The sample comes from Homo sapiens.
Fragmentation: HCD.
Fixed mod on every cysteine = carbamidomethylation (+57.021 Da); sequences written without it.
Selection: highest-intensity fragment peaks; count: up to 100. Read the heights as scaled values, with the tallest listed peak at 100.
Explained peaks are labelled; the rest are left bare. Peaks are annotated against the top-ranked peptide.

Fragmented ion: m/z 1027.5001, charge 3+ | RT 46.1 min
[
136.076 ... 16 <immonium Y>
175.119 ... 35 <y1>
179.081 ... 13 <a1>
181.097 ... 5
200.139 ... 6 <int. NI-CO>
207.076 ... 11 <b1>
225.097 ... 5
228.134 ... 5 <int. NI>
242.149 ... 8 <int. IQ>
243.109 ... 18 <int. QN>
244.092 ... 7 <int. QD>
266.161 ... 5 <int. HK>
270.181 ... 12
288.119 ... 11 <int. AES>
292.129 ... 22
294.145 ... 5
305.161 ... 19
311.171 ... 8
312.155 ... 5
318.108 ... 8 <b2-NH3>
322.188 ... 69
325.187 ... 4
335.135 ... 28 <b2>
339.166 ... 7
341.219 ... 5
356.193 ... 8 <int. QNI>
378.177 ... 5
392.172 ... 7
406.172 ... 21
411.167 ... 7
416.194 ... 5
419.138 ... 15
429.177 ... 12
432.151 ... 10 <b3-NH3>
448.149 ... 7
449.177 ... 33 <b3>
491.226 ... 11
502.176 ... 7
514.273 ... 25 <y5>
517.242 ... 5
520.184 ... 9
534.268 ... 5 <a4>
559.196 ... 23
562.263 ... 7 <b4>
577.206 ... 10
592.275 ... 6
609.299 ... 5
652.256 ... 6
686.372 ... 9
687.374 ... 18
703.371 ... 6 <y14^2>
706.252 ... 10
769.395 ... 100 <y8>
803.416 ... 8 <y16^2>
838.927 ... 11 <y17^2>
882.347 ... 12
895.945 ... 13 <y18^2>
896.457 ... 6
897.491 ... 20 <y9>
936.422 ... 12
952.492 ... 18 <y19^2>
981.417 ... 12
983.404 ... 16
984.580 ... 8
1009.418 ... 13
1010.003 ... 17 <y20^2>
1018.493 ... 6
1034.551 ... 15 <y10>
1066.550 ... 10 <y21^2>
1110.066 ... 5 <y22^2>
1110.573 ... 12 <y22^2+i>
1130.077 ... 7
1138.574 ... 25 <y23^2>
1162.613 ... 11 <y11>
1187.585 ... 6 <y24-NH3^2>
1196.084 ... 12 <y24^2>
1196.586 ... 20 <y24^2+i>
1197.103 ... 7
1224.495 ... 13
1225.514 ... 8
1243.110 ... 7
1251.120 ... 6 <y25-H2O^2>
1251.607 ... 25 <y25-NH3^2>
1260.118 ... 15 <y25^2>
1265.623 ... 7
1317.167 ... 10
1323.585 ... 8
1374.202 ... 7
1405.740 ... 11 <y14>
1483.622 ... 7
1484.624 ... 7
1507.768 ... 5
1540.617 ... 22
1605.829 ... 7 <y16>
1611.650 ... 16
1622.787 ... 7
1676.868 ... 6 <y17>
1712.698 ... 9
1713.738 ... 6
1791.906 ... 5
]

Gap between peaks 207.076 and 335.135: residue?
gap=128.059; residue=glutamine (Q); residue mass=128.059

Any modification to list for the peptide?
Yes, specifically carbamylation on the N-terminus.

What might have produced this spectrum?
#1 [+43.0058]-YQNIQDGSLDLNAAESGVQHKPSAPQGGR (very strong, 99%)